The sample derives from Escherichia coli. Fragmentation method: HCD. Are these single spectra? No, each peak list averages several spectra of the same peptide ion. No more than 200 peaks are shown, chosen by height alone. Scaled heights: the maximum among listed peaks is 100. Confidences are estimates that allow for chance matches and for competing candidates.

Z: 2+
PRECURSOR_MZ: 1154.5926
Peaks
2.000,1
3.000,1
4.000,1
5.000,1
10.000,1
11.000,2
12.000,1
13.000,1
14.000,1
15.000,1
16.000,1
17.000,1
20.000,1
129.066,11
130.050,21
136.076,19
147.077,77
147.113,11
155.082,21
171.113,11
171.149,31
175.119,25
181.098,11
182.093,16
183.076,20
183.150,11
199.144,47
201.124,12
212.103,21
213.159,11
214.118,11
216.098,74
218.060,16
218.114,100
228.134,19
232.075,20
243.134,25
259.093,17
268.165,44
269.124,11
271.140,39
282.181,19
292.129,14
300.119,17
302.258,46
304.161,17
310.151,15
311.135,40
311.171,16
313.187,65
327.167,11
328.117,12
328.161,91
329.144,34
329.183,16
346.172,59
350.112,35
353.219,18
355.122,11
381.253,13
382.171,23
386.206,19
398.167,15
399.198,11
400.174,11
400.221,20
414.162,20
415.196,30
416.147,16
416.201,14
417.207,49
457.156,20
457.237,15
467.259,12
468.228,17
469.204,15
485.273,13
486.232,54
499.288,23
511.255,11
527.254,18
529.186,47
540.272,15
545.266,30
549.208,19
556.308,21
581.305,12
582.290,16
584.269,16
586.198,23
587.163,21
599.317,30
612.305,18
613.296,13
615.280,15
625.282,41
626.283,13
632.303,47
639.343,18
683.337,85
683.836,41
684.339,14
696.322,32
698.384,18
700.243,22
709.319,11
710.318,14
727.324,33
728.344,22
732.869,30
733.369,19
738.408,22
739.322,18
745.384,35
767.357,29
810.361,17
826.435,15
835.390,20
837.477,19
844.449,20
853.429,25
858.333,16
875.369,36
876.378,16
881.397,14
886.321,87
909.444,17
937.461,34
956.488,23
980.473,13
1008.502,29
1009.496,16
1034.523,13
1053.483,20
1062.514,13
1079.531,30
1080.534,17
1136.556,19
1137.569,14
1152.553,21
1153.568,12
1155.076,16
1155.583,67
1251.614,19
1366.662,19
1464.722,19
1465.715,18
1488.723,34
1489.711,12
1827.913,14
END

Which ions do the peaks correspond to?
147.077  y1 +Q
218.114  y2 +A
346.172  y3 +Q
417.207  y4 +A
545.266  y5 +Q
632.303  y6 +S
745.384  y7 +L
844.449  y8 +V
199.144  b2 +VV
313.187  b3 +N
612.305  b6 +PSD
727.324  b7 +D
937.461  b9 +PI
1008.502  b10 +A
1079.531  b11 +A
1464.722  b15
129.066  y1-H2O
130.050  y1-NH3
328.161  y3-H2O
329.144  y3-NH3
399.198  y4-H2O
615.280  y6-NH3
826.435  y8-H2O
709.319  b7-H2O
1062.514  b11-NH3
171.149  a2
271.140  internal AQA
282.181  internal PIA
300.119  internal PSD
311.171  internal VNP
328.117  internal DDP
329.183  internal LSQ
353.219  internal PIAA
386.206  internal SQAV
400.221  internal LSQA
414.162  internal NPSD
415.196  internal SQAQ
625.282  internal PSDDPI
416.201  internal SQAQ 13C
626.283  internal PSDDPI 13C
1009.496  b10 13C
1080.534  b11 13C
1465.715  b15 13C

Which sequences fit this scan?
VVNPSDDPIAASQAVVLSQAQAQ
P(correct): 0.99

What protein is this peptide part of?
Flagellar hook-associated protein 3 (flgL, P29744), residues 36 to 58.

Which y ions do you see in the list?
y1, y2, y3, y4, y5, y6, y7 and y8.